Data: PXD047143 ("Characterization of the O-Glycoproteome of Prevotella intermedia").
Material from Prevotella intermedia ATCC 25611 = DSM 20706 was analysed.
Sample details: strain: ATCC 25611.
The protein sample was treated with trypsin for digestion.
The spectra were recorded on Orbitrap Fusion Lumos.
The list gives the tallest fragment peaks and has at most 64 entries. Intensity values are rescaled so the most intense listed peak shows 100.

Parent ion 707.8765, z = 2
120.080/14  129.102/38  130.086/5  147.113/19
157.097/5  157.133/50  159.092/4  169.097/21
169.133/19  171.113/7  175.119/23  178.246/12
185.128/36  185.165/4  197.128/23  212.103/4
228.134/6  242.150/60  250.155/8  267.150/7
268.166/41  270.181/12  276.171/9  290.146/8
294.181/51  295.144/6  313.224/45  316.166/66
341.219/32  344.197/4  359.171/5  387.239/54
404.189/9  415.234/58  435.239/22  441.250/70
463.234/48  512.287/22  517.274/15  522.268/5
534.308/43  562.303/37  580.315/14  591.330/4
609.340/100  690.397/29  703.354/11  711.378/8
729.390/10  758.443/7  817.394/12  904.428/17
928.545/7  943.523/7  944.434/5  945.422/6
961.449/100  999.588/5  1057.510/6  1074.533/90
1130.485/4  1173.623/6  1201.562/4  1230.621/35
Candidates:
1) AIGVIGSNWLNDR - 99%
Modifications: none
Intensity explained: 37%
Cleavages seen: 11 of 12
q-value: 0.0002
Peptide ends: one end was not made by the enzyme
Peak labels: y1 = 175.119, y2 = 290.146, y3 = 404.189, y4 = 517.274, y5 = 703.354, y6 = 817.394, y7 = 904.428, y8 = 961.449, y9 = 1074.533, y11 = 1230.621, b2 = 185.128, b3 = 242.150, b4 = 341.219, y9-NH3 = 1057.510, a2 = 157.133, a4 = 313.224, IGV internal = 270.181, W immonium = 159.092